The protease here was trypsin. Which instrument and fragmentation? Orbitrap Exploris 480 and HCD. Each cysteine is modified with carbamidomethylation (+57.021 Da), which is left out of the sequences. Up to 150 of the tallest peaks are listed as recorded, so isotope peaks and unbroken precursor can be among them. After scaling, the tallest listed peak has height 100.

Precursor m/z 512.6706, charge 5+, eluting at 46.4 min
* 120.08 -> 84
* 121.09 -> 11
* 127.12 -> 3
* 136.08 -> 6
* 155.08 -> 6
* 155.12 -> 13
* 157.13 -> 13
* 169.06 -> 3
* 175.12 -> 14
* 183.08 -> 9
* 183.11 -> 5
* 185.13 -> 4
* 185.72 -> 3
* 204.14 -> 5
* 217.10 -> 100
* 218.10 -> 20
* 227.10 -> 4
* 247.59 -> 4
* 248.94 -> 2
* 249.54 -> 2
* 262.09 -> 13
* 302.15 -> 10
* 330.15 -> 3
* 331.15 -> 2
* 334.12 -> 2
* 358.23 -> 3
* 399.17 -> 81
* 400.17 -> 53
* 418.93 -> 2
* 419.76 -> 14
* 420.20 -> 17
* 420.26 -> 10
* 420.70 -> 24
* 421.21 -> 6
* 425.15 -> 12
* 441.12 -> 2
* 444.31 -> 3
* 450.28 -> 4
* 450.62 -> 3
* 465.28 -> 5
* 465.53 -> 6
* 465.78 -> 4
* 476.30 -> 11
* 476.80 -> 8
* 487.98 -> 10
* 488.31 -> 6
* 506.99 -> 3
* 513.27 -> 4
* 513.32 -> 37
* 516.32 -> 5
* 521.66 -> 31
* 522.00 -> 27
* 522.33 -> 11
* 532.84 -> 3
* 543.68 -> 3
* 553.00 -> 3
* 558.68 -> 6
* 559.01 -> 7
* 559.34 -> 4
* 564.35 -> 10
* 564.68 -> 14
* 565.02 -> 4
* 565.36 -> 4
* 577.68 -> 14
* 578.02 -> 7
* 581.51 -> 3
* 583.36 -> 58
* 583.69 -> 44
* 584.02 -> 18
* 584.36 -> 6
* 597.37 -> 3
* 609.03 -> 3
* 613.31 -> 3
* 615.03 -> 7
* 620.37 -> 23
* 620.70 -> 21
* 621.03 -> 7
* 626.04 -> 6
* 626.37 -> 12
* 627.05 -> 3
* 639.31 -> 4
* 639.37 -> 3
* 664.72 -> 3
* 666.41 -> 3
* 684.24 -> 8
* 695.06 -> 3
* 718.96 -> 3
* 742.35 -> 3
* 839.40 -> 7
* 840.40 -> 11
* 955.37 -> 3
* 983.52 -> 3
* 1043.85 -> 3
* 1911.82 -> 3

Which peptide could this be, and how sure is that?
M[Oxidation]NYSGDQGQTIRQLISAHVLRR, secure

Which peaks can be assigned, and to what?
175.12 y_1
444.31 y_3
419.76 y_7 2+
476.30 y_8 2+
532.84 y_9 2+
450.28 y_11 3+
487.98 y_12 3+
521.66 y_13 3+
564.35 y_14 3+
583.36 y_15 3+
626.04 y_16 3+
262.09 b_2
425.15 b_3
684.24 b_6
666.41 y_11-NH3 2+
136.08 Y immonium
420.26 y_7 2+ isotope
450.62 y_11 3+ isotope
476.80 y_8 2+ isotope
488.31 y_12 3+ isotope
522.00 y_13 3+ isotope
522.33 y_13 3+ 2nd isotope
564.68 y_14 3+ isotope
565.02 y_14 3+ 2nd isotope
565.36 y_14 3+ 3rd isotope
583.69 y_15 3+ isotope
584.02 y_15 3+ 2nd isotope
584.36 y_15 3+ 3rd isotope
626.37 y_16 3+ isotope

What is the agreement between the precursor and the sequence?
Calculated m/z: 512.6700; error: +1.2 ppm.

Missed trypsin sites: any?
2 altogether: after R12 and R21.

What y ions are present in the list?
y1, y3, y7, y8, y9, y11, y12, y13, y14, y15 and y16.